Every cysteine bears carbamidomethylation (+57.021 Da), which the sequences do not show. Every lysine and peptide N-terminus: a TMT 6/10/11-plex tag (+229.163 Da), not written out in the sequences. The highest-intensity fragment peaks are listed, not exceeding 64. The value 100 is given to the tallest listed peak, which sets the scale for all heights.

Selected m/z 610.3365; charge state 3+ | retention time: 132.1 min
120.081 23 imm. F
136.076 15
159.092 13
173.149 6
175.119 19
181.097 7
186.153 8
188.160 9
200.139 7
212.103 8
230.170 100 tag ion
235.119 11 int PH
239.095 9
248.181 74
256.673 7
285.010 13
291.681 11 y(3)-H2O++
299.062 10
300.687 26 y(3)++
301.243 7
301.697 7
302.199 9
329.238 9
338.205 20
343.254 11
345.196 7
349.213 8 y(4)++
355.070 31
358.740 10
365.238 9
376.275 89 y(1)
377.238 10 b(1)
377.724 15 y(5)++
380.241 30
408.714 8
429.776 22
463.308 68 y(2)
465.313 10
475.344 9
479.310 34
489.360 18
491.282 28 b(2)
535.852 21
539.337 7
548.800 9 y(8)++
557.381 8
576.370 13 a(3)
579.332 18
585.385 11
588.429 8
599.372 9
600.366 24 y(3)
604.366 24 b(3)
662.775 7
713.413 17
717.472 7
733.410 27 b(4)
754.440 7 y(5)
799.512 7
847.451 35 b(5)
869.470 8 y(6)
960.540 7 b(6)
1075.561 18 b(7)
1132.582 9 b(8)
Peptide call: FNIENIDGPHSK
Probability correct: 0.99
Error: -0.4 ppm | Backbone bonds with an ion: 11 of 11 | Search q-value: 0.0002 | Protein match: NOP protein chaperone 1 (NOPCHAP1, Q8N5I9) | Residues: 98-109

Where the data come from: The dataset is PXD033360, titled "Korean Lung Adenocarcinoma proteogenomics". Sample from Homo sapiens. Sample conditions: material: lung tissue; clinical group: never-smoker lung adenocarcinoma without EGFR or ALK alteration; extract: tryptic peptides, high-pH reversed-phase fraction, global proteome; fraction: 21. Digestion was done with trypsin. The instrument was Q Exactive, and the fragmentation method was HCD.